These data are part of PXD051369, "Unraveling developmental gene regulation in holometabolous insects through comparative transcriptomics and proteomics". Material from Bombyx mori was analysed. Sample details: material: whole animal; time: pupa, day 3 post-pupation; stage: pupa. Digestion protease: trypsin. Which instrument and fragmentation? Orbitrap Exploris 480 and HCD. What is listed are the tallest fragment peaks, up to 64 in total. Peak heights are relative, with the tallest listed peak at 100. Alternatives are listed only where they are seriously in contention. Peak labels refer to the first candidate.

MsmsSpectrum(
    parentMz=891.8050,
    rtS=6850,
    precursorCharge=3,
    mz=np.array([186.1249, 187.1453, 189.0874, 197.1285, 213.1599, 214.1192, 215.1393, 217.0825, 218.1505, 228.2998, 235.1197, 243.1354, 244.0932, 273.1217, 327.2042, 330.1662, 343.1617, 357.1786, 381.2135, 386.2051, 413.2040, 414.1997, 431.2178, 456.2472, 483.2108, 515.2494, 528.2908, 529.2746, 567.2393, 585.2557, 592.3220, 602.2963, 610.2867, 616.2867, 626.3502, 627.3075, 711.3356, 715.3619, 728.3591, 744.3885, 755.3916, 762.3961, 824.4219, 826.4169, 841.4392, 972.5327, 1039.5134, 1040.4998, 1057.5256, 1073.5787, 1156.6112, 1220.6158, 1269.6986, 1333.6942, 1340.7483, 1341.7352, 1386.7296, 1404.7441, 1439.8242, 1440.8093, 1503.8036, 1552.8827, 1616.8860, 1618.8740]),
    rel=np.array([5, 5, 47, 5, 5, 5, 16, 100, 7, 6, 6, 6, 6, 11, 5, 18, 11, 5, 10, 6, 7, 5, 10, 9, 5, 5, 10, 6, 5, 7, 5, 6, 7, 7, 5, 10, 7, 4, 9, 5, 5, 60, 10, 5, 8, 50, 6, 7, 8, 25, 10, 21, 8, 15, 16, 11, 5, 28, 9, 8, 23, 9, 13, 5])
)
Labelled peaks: 217.0825 is b2, 762.3961 is y6, 972.5327 is y8, 189.0874 is a2, 1404.7441 is y12, 1073.5787 is y9, 1503.8036 is y13, 1220.6158 is y10, 330.1662 is b3, 1340.7483 is y12-CH4SO, 215.1393 is LT internal, 1333.6942 is y11, 1616.8860 is y14, 273.1217 is TGN internal, 343.1617 is ENV internal, 431.2178 is b4, 1156.6112 is y10-CH4SO, 381.2135 is y3, 456.2472 is LENV internal, 1552.8827 is y14-CH4SO, 1269.6986 is y11-CH4SO, 1057.5256 is b10, 1040.4998 is b10-NH3, 616.2867 is PHFYA internal, 585.2557 is b6-NH3, 218.1505 is y2, 413.2040 is b4-H2O, 386.2051 is LTGN internal, 235.1197 is PH internal, 602.2963 is y10-NH3²⁺, 243.1354 is EL internal, 244.0932 is EN internal, 1039.5134 is b10-H2O, 357.1786 is NLE internal, 187.1453 is LT-CO internal, 755.3916 is PLPHFY internal, 327.2042 is NVI internal, 186.1249 is NV-CO internal, 414.1997 is GNLE internal, 214.1192 is NV internal, 592.3220 is PLPHF internal, 197.1285 is LT-H2O internal, 1386.7296 is y12-H2O, 213.1599 is VI internal, 715.3619 is b7
Interpretation: SELTGNLENVIVALM[Oxidation]TPLPHFYAK
Assignment confidence: 0.99
Modified residues: oxidation on M15 | Calculated mass: 2672.3884 Da | Share of listed intensity explained: 83% | Backbone bonds with an ion: 14 of 23 | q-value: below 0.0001 | Stretches of unproven order: S1-E2, G5-L7, E8-V10, P17-L18, P19-F21, A23-K24